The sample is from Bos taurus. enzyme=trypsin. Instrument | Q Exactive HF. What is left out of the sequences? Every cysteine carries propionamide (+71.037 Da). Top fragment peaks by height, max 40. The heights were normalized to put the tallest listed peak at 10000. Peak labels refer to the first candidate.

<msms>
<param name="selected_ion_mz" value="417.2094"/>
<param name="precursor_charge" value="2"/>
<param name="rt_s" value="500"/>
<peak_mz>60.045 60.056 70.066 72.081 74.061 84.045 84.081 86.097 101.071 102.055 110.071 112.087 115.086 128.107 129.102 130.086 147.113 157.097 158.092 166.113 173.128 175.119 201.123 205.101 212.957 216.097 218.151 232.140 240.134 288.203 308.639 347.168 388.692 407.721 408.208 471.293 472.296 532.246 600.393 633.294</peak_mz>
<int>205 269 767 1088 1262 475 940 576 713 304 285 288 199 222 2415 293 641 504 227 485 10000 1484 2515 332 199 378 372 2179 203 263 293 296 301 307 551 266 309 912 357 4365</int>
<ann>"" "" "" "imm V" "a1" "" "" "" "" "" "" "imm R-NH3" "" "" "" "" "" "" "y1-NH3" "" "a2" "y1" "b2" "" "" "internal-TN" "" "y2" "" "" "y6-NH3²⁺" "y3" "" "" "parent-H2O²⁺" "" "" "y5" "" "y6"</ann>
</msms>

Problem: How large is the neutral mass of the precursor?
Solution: In daltons, 832.404, from (m/z − 1.00728) × 2.

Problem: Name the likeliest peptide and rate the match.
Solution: {"TVTNADGR": "98%"}

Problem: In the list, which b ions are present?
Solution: b2.

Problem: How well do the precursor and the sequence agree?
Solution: Taking 417.2092 as the calculated m/z, the error equals +0.4 ppm.

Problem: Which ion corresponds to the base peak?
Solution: m/z 173.128 = a2; the first 2 residues (TV), charge 1+, minus CO.

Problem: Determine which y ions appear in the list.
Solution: y1, y2, y3, y5 and y6.